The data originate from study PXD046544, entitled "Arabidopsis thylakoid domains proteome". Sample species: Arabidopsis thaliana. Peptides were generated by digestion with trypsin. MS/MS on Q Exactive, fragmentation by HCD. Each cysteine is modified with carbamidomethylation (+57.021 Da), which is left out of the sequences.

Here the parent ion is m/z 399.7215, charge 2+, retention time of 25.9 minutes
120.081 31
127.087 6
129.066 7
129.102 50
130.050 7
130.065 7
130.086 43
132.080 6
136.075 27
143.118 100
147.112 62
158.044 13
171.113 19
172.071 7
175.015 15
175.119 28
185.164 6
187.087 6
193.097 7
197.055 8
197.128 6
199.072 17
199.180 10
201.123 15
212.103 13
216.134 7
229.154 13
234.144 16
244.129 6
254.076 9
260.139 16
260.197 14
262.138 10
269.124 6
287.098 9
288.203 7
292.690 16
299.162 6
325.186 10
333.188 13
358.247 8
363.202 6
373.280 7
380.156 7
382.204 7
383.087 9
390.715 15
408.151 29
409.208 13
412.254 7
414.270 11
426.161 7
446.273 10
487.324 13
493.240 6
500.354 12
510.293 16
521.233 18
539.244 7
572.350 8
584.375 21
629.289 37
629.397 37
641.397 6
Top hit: [+27.9949]-EGPNLLK
ID confidence: 80%
Other candidates: another sequence or form (20%)
Observed mass: 797.428 Da
Identified fragments:
147.112: y1
129.102: y1-H2O
130.086: y1-NH3
408.151: b4-H2O
584.375: y5
521.233: b5-H2O
292.690: y5^2
390.715: parent-H2O^2
260.197: y2
158.044: b1
487.324: y4
325.186: internal PNL
197.055: b2-H2O
382.204: internal GPNL
130.050: a1
373.280: y3
426.161: b4
539.244: b5
641.397: y6
269.124: internal GPN